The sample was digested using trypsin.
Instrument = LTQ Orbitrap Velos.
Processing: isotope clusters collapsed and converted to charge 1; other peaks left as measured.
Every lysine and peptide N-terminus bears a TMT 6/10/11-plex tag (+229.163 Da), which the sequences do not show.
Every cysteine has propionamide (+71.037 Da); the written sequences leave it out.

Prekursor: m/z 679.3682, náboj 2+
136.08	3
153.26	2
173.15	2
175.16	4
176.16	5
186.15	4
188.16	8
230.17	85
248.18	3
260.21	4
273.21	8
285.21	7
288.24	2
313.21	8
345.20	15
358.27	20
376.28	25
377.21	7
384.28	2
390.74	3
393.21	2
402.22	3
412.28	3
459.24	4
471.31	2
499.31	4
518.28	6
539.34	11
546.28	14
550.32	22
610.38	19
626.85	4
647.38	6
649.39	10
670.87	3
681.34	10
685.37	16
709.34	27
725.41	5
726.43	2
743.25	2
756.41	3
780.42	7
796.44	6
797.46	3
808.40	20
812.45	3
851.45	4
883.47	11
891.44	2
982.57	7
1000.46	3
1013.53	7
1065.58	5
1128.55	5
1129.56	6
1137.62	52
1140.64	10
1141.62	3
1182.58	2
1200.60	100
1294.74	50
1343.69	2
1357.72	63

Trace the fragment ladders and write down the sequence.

Precursor m/z = 679.3682, charge = 2+, neutral mass = 1356.722 Da.

y series, read from the C-terminus, starting from water plus a proton (19.018):
y1 376.28: +357.26 = K(+229.16)
y2 550.32: +174.04 = C(+71.04)
y3 649.39: +99.07 = V
y4 812.45: +163.06 = Y
y? 1013.53: +201.08 = a gap consistent with N + S
MH+ minus the last y ion: 344.20 = D with the terminal +229.16

b ladder from the N-terminus, baseline proton = 1.007:
b1 345.20: +344.19 = D with the terminal +229.16
b2 402.22: +57.02 = G
b3 459.24: +57.02 = G
b4 546.28: +87.04 = S
b5 709.34: +163.06 = Y
b6 808.40: +99.06 = V
Taking water and the last b ion from MH+ leaves 531.32 = a gap consistent with C(+71.04) + K(+229.16)

For the matched peptide, DGGSYVCK, the calculated mass is 1356.711 Da.

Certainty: 90%
Identified fragments: y1+ at 376.28; y2+ at 550.32; y3+ at 649.39; y4+ at 812.45; y7+ at 1013.53; b1+ at 345.20; b2+ at 402.22; b3+ at 459.24; b4+ at 546.28; b5+ at 709.34; b6+ at 808.40; y1-H2O+ at 358.27; a4+ at 518.28; a5+ at 681.34; precursor+ at 1357.72; Y immonium at 136.08; whole tag at 230.17